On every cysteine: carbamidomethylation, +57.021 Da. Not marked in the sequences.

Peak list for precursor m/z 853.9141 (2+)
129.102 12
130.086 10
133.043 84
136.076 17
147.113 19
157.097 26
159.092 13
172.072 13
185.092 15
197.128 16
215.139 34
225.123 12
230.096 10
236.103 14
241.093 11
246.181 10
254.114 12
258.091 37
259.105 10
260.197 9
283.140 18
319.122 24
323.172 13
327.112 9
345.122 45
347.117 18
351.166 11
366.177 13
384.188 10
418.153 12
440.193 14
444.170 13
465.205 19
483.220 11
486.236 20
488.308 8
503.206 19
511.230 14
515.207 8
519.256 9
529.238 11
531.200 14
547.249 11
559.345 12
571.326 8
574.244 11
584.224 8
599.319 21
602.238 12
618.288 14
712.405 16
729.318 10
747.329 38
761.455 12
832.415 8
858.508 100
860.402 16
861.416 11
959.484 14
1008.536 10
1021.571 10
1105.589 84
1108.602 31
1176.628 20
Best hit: SPCWAPGGATYAEIVK
Estimated confidence: 99%
Modifications: only the fixed ones
Precursor error: +0.1 ppm
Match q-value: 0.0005
Observed mass: 1705.814 Da
Identified fragments:
y1-H2O: 129.102
y1-NH3: 130.086
imm. C(cam): 133.043
imm. Y: 136.076
y1: 147.113
a2: 157.097
imm. W: 159.092
b2: 185.092
y2: 246.181
int(APGG): 283.140
b3-H2O: 327.112
b3: 345.122
int(PGGAT): 384.188
int(CWA): 418.153
int(PCW): 444.170
y4: 488.308
a4: 503.206
int(PCWA): 515.207
b4: 531.200
int(PGGATY): 547.249
y5: 559.345
a5: 574.244
b5-H2O: 584.224
b5: 602.238
y10: 1008.536
y11: 1105.589
y12: 1176.628

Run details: Organisms in this study: Spodoptera frugiperda and Trichoplusia ni. Recorded for this sample: strain: Sf21; material: cells; extract: tryptic peptides, high pH reversed-phase prefractionated; method: MaxQuant Andromeda peak list, HCD FTMS. The protein sample was treated with trypsin for digestion. Fragment peaks have been charge-reduced to 1+ wherever their charge could be determined.